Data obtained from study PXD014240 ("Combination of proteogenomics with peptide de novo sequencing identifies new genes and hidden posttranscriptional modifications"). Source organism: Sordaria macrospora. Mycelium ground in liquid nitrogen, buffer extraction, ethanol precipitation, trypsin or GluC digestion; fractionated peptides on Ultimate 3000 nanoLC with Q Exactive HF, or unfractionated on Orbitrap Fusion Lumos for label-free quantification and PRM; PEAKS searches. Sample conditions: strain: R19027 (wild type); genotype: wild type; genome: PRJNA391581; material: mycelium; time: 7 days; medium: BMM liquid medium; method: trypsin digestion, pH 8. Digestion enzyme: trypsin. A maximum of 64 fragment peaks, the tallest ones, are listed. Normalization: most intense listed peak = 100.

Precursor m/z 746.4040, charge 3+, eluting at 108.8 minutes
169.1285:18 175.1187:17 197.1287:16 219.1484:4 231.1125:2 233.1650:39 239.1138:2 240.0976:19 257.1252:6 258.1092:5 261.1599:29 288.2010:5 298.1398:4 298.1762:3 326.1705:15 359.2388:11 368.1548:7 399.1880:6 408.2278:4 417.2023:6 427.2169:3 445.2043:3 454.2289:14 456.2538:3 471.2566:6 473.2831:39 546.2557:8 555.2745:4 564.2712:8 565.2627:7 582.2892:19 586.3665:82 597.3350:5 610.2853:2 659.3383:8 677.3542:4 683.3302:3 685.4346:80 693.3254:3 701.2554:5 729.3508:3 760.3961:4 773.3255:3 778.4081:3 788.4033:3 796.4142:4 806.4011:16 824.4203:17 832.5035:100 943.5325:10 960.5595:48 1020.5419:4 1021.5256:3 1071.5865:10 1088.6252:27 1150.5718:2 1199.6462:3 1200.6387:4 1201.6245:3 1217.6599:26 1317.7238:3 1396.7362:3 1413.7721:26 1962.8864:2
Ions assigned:
| m/z | ion |
|---|---|
| 175.1187 | y1+ +R |
| 288.2010 | y2+ +I |
| 359.2388 | y3+ +A |
| 473.2831 | y4+ +N |
| 586.3665 | y5+ +I |
| 685.4346 | y6+ +V |
| 832.5035 | y7+ +F |
| 960.5595 | y8+ +Q |
| 1088.6252 | y9+ +Q |
| 1217.6599 | y10+ +E |
| 1413.7721 | y12+ +PV |
| 261.1599 | b2+ +LF |
| 408.2278 | b3+ +F |
| 610.2853 | b5+ +N(+0.98)S |
| 824.4203 | b7+ +LT |
| 1020.5419 | b9+ +PV |
| 456.2538 | y4-NH3+ |
| 943.5325 | y8-NH3+ |
| 1071.5865 | y9-NH3+ |
| 1199.6462 | y10-H2O+ |
| 1200.6387 | y10-NH3+ |
| 806.4011 | b7-H2O+ |
| 233.1650 | a2+ |
| 582.2892 | a5+ |
| 197.1287 | internal PV |
| 240.0976 | internal EQ-H2O |
| 257.1252 | internal QQ |
| 258.1092 | internal EQ |
| 298.1762 | internal TPV |
| 326.1705 | internal PVE |
| 427.2169 | internal TPVE |
| 454.2289 | internal PVEQ |
| 729.3508 | internal PVEQQF |
Peptide call: LFFN(+0.98)SLTPVEQQFVINAIR
Match probability: 0.95
Could also be: none
Chemical formula: C105H161N25O29
Precursor mass error: +0.4 ppm
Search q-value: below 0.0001
Precursor neutral mass: 2236.190 Da
Order not fixed by the main ion series: L1-F2, N4-S5, L6-T7, P8-V9